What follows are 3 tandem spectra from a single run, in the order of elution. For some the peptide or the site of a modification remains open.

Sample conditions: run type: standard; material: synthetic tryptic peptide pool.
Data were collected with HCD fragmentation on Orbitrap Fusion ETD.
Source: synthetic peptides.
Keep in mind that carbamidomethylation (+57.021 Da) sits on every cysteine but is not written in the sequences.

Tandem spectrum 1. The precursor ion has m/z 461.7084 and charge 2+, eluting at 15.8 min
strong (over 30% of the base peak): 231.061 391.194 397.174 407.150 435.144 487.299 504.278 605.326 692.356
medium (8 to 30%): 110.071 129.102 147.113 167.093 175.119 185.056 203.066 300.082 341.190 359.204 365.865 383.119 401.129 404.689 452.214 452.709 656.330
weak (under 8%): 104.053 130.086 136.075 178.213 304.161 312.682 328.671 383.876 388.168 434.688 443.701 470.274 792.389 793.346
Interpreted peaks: y_1 (175.12), y_2 (304.16), y_3 (391.19), y_4 (504.28), y_5 (605.33), y_6 (692.36), b_2 (231.06), b_3-H2O (300.08), b_4-H2O (401.13), a_2 (203.07), parent-H2O++ (452.71)
Leading candidate: DDSTLSER
Confidence in the match: very strong

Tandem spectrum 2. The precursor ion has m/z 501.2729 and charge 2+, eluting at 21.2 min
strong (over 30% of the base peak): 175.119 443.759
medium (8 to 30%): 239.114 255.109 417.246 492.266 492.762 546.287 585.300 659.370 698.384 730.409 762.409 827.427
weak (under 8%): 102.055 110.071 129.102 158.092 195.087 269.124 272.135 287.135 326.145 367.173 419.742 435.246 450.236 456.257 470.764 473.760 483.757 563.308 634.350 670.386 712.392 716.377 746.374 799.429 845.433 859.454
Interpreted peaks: y_1 (175.12), y_3 (417.25), y_4 (546.29), y_5 (659.37), y_6 (730.41), y_7++ (443.76), b_2 (272.14), b_4 (456.26), b_5 (585.30), b_6 (698.38), b_7 (827.43), y_1-NH3 (158.09), y_2-NH3 (287.14), y_6-H2O (712.39), y_7-NH3++ (435.25), b_2-NH3 (255.11), b_3-NH3 (326.15), a_6 (670.39), a_7 (799.43), parent-H2O++ (492.27), parent-NH3++ (492.76), immonium E (102.06)
Leading candidate: DRAIELER
Confidence in the match: very strong

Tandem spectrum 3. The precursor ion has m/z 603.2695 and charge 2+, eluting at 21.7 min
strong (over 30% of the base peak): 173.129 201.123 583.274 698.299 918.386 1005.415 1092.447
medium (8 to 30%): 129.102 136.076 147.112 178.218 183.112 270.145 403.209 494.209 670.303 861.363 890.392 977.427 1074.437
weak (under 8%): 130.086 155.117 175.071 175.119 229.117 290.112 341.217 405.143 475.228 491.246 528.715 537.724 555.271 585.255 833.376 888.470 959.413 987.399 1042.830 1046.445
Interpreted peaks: none
Leading candidate: unassigned